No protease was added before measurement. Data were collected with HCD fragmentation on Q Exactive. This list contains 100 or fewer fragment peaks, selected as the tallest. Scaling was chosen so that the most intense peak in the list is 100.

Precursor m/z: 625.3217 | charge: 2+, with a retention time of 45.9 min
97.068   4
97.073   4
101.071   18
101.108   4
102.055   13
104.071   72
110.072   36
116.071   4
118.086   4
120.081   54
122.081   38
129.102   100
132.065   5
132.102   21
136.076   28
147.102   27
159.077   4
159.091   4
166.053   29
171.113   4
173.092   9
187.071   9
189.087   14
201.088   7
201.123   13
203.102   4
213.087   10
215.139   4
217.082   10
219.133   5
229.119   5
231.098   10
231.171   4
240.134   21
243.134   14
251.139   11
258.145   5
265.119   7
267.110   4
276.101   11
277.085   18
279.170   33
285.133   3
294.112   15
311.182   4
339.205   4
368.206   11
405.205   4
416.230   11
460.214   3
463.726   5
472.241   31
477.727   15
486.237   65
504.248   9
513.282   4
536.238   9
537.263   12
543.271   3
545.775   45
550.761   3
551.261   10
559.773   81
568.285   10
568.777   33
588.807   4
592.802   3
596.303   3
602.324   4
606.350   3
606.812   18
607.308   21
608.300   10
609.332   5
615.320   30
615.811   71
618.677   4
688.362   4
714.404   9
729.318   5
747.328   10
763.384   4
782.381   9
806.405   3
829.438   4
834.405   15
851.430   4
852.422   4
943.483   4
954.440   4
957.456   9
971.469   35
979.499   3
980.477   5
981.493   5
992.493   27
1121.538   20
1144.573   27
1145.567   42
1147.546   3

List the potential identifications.
KEYDRAAHFL (0.99)

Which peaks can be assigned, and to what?
101.108 (a1), 102.055 (imm(E)), 110.072 (imm(H)), 120.081 (imm(F)), 132.102 (y1), 136.076 (imm(Y)), 240.134 (b2-18), 258.145 (b2), 279.170 (y2), 416.230 (y3), 477.727 (b8-17^2), 486.237 (b8^2), 536.238 (b4), 550.761 (b9-18^2), 551.261 (b9-17^2), 559.773 (b9^2), 714.404 (y6), 829.438 (y7), 834.405 (b7), 954.440 (b8-17), 971.469 (b8), 992.493 (y8), 1121.538 (y9)

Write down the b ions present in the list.
b2, b4, b7, b8 and b9.

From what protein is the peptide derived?
Cell division cycle protein 23 homolog (CDC23, Q9UJX2), residues 97 to 106.